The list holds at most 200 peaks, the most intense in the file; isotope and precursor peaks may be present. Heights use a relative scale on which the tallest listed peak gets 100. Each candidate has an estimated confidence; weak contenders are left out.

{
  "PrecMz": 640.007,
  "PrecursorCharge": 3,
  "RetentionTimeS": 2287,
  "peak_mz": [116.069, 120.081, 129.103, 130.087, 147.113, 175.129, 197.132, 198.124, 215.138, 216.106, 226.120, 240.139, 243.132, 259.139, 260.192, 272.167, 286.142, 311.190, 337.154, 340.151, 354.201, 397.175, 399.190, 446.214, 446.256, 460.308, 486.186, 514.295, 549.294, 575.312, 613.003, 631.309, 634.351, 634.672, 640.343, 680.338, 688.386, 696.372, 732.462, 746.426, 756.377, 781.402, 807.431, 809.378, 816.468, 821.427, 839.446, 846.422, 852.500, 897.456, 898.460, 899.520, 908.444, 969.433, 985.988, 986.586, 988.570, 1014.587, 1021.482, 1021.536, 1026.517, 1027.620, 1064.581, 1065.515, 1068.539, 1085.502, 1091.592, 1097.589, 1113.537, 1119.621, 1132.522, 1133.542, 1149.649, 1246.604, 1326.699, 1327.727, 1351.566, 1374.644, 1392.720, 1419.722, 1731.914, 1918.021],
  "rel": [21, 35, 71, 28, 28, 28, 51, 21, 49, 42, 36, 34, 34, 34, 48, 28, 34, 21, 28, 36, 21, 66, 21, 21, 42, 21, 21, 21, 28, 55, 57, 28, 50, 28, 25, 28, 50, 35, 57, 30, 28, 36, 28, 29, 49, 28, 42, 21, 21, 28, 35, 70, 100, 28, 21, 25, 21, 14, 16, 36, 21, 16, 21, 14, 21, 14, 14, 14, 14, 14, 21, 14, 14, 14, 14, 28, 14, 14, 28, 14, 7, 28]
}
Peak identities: 129.103: y1-H2O, 130.087: y1-NH3, 147.113: y1, 260.192: y2, 340.151: b3-NH3, 397.175: b4-NH3, 446.256: y4, 575.312: y5, 680.338: b7-H2O, 688.386: y6, 696.372: y12++, 756.377: b14-H2O++, 781.402: y14++, 809.378: b8-H2O, 816.468: y7, 1085.502: b10-NH3, 1091.592: y9
Possible sequences:
- QLDGLGNEKM(+15.99)KLEGELK (confidence 0.99)
Mods: oxidation on M10
Formula: C81H140N22O29S
Calculated monoisotopic mass: 1916.9877 Da
Intensity explained: 27%

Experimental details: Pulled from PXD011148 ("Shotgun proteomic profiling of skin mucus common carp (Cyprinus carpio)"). The sample under study is from Cyprinus carpio. Sample conditions: material: skin mucus; treatment: non-exposed control; group: non-exposed control. Digestion protease: trypsin. The instrument was TripleTOF 5600.